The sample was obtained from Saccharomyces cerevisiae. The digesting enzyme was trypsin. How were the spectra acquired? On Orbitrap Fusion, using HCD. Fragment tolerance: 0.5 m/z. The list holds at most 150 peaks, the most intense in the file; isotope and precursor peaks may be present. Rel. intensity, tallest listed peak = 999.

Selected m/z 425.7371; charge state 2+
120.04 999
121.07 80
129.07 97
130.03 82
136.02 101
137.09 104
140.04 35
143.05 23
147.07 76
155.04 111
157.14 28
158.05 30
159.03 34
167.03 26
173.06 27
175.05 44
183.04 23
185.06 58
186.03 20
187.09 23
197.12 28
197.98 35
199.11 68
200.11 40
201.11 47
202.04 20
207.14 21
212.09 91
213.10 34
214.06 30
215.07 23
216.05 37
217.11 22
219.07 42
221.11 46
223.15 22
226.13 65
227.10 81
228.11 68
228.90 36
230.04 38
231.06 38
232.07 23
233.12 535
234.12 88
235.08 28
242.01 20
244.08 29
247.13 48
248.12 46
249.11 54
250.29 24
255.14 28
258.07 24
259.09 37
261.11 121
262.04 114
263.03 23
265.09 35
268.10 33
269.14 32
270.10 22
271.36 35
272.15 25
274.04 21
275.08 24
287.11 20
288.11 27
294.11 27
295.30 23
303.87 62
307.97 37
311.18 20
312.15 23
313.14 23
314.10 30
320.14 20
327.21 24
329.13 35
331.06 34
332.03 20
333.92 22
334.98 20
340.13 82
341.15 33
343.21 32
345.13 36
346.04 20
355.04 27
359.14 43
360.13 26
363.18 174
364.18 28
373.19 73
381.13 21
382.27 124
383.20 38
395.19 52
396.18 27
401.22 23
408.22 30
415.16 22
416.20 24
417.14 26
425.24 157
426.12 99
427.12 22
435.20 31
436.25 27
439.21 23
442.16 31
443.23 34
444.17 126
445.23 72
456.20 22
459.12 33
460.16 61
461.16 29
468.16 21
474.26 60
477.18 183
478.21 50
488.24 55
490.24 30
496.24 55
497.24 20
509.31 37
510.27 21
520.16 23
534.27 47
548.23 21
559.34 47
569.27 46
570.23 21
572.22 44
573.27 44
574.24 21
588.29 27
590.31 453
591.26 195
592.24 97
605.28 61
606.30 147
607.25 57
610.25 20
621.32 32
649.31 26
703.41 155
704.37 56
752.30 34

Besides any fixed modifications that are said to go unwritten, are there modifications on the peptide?
No modification to report.

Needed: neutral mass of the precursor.
Neutral mass = 2 × (m/z − 1.00728) = 849.460 Da.

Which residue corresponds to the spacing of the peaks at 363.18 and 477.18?
Here the gap is 114.00, a match for asparagine (N) with its residue mass of 114.04.

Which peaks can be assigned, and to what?
- 147.07: y1+
- 363.18: y3+
- 477.18: y4+
- 590.31: y5+
- 703.41: y6+
- 261.11: b2+
- 488.24: b4+
- 129.07: y1-H2O+
- 233.12: a2+
- 364.18: y3+ isotope
- 478.21: y4+ isotope
- 591.26: y5+ isotope

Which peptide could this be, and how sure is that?
FLINTDK (99%)